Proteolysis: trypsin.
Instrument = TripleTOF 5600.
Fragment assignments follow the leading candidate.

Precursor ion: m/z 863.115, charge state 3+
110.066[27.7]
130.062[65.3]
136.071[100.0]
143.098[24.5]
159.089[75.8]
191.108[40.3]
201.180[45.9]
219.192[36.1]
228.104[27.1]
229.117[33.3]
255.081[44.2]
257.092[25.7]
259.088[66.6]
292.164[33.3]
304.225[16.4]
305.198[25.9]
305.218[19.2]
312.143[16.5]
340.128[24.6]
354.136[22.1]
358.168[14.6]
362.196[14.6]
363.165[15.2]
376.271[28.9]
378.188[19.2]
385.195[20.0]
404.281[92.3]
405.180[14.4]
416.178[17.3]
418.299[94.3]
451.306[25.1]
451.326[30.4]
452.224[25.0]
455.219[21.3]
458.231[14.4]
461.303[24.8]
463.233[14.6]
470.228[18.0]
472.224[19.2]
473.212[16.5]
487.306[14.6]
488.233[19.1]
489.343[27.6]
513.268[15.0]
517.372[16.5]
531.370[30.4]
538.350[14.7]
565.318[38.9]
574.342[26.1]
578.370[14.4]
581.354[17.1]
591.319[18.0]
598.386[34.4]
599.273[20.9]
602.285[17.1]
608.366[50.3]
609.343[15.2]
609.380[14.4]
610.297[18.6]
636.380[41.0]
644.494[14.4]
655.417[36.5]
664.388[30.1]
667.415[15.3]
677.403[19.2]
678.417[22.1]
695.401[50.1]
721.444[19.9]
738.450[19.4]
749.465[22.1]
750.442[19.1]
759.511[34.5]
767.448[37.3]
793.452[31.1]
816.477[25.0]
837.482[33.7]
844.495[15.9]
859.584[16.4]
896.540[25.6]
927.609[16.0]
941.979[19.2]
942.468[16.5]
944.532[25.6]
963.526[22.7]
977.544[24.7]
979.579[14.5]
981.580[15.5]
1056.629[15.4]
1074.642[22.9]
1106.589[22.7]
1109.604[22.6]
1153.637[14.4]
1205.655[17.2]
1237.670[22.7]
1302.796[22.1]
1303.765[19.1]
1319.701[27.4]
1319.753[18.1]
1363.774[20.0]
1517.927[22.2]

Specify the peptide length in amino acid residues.
20 residues in total.

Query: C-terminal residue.
Arginine (R).

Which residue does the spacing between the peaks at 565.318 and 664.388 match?
The spacing comes out at 99.070. That corresponds to valine (V), residue mass 99.068.

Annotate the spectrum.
[(452.224, "y3 +YNR"), (565.318, "y4 +I"), (664.388, "y5 +V"), (977.544, "y8 +IAE"), (1106.589, "y9 +E"), (1205.655, "y10 +V"), (418.299, "b1 +(+304.21)-L"), (489.343, "b2 +A"), (636.380, "b3 +M(+15.99)"), (749.465, "b4 +L"), (896.540, "b5 +F"), (1153.637, "b7 +EQ"), (608.366, "a3"), (305.218, "cleaved tag")]

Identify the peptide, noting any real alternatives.
(+304.21)-LAM(+15.99)LFEQAGTVEIAEVIYNR, probability 0.99